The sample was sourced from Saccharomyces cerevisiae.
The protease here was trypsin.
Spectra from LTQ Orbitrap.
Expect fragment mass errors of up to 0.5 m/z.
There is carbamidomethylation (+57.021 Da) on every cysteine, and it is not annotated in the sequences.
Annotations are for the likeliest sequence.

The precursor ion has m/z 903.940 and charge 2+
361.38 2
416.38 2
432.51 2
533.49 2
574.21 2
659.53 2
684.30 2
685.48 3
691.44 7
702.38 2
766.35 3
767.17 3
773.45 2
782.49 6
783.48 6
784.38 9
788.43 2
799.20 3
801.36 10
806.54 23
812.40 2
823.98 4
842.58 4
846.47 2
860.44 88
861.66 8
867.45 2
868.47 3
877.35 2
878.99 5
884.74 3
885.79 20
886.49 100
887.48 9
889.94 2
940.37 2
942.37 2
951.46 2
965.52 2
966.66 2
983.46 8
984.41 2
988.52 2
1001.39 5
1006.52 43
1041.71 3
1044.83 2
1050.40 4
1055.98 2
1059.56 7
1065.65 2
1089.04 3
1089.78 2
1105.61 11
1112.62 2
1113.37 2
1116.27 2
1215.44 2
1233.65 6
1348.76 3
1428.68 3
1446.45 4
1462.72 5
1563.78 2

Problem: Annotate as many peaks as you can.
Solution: y3 = 361.38, y7 = 691.44, y8 = 806.54, y10 = 1006.52, y11 = 1105.61, y12 = 1233.65, y13 = 1348.76, y14 = 1462.72, y15 = 1563.78, y15^2 = 782.49, y16^2 = 846.47, b5 = 574.21, b7 = 801.36, b9 = 1001.39, y8-H2O = 788.43, y10-H2O = 988.52, b7-NH3 = 784.38, b9-H2O = 983.46, b14-H2O = 1428.68

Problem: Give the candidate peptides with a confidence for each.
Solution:
1. DQTNDQVTVDSATATLK, probability 0.99

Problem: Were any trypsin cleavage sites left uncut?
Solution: The peptide contains none.

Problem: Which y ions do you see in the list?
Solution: y3, y7, y8, y10, y11, y12, y13, y14, y15 and y16.

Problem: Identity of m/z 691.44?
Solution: m/z 691.44 corresponds to y7, i.e. the last 7 residues (SATATLK), charge 1+.

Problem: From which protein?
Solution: Isocitrate dehydrogenase [NADP] cytoplasmic (IDP2, P41939), residues 50 to 66.